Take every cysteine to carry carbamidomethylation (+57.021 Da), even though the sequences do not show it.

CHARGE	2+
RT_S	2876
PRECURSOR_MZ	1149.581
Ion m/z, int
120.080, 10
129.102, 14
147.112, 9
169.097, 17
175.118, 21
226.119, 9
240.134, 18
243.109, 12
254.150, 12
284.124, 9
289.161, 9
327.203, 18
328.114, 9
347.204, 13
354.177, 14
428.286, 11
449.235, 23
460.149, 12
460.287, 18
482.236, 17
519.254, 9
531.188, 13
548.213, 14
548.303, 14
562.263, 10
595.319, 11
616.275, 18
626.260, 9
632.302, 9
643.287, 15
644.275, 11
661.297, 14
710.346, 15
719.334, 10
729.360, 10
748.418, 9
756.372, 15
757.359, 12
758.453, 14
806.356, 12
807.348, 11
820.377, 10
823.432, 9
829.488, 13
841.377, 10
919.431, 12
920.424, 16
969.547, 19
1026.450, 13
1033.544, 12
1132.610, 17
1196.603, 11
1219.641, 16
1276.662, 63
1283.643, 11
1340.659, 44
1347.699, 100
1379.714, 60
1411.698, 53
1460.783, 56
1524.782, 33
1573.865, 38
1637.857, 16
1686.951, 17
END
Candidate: GTM(+15.99)GNALLIAGSYGM(+15.99)AGAAVLATR
P(correct): 99%
Modified residues: oxidation on M3 and oxidation on M15 | Formula: C97H164N28O32S2 | Bond coverage: 13 of 23 | Neutral mass: 2297.147 Da | Residues the ladder does not order: G1-A6, G14-M15, G17-V20, A22-T23
Fragment ions:
ion	m/z
y_1	175.118
internal GNA	243.109
y_3	347.204
b_5-NH3	460.149
y_4	460.287
b_6-NH3	531.188
b_6	548.213
b_7-H2O	643.287
b_7-NH3	644.275
b_7	661.297
b_8-H2O	756.372
b_8-NH3	757.359
y_8	758.453
y_9	829.488
y_11-CH4SO	969.547
y_11	1033.544
y_12-CH4SO	1132.610
y_12	1196.603
y_13-CH4SO	1219.641
y_14-CH4SO	1276.662
y_13	1283.643
y_14	1340.659
y_15-CH4SO	1347.699
y_15	1411.698
y_16-CH4SO	1460.783
y_16	1524.782
y_17-CH4SO	1573.865
y_17	1637.857
y_18-CH4SO	1686.951

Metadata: This one is from Prevotella intermedia ATCC 25611 = DSM 20706. Recorded for this sample: strain: ATCC 25611; medium: brain-heart infusion and tryptic soy broth with hemin, vitamin K and cysteine; time: 24 h growth. The protease used was trypsin. MS/MS acquired on Orbitrap Fusion Lumos.